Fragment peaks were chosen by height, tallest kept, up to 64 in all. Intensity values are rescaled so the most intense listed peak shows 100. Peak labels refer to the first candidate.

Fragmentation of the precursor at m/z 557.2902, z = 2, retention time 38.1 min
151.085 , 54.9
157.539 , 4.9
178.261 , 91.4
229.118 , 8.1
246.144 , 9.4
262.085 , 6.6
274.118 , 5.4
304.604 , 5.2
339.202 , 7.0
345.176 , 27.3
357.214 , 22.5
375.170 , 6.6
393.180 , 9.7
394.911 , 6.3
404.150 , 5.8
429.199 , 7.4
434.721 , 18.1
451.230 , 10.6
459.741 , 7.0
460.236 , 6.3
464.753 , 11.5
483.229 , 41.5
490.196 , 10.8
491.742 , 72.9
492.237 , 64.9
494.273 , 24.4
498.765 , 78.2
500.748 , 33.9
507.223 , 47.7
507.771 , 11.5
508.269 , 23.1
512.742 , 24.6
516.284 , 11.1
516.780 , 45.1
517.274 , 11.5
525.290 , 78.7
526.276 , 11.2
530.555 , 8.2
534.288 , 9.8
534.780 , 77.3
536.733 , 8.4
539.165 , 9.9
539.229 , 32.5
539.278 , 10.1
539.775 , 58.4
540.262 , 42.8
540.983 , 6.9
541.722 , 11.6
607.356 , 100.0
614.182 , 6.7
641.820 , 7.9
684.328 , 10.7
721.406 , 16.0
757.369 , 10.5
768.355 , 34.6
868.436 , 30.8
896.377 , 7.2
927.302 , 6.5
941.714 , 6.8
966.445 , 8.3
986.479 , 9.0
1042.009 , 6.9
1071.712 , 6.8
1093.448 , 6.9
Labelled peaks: 229.118 y2-NH3, 246.144 y2, 339.202 b3-H2O, 357.214 b3, 375.170 y3-H2O, 393.180 y3, 434.721 b7 2+, 483.229 b8-NH3 2+, 490.196 y4-NH3, 491.742 b8 2+, 494.273 b4, 507.223 y4, 525.290 parent-CH4SO 2+, 607.356 b5, 721.406 b6, 757.369 y6, 868.436 b7
Top hit: KLDHINM[+15.9949]NL
Assignment confidence: 0.95
Mods: oxidation on M7; Theoretical neutral mass: 1112.5648 Da; Precursor error: +0.9 ppm; Intensity explained: 35%; Backbone bonds with an ion: 6 of 8; Precursor neutral mass: 1112.566 Da

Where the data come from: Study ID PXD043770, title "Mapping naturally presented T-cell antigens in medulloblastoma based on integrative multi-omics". Sample source (organism): Homo sapiens. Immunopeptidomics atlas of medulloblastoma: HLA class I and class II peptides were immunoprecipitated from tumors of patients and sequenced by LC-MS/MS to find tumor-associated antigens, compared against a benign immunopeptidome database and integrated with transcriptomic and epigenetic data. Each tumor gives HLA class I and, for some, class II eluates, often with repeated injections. Sample details: material: brain tumor tissue; clinical group: medulloblastoma; extract: HLA class I immunoprecipitation (W6/32). A protease was not used on the sample before the peptides were measured. Mass spectrometer: Orbitrap Fusion Lumos. Fragmentation method: CID.